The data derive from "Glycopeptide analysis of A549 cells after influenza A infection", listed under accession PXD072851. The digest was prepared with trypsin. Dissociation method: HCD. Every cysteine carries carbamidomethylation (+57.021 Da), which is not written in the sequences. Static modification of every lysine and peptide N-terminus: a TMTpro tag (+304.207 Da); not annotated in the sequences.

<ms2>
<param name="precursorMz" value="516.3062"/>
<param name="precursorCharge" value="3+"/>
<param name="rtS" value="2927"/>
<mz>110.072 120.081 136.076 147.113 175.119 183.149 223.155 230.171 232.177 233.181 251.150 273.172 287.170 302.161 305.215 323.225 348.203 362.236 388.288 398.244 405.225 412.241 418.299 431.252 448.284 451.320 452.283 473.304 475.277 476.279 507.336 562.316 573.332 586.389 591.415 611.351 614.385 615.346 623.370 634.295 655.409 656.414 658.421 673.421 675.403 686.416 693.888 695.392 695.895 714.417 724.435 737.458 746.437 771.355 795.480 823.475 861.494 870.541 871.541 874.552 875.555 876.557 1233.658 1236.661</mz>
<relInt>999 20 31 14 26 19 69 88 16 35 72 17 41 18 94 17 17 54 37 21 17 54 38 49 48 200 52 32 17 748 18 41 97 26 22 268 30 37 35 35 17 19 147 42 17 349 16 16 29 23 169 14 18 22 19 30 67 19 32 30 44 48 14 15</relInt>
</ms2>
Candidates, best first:
#1 GNPLHLCK (very strong)
Elemental formula: C56[13C]14H117N15[15N]4O17S
Calculated monoisotopic mass: 1545.8947 Da
Precursor error: +1.4 ppm
Share of listed intensity explained: 74%
Cleavages seen: 7 of 7
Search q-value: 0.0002
Protein match: E3 ubiquitin-protein ligase UBR2 (UBR2, Q8IWV8)
Location: 1711-1718
Organism: Homo sapiens
Precursor neutral mass: 1545.897 Da
Ion assignments: immonium H (110.072); int LH-CO (223.155); int LH (251.150); whole tag (305.215); int PLH (348.203); b1 (362.236); b5++ (412.241); y4++ (431.252); a2 (448.284); y1 (451.320); b2 (476.279); b3 (573.332); y2 (611.351); a4 (658.421); b4 (686.416); y3 (724.435); a5 (795.480); b5 (823.475); y4 (861.494)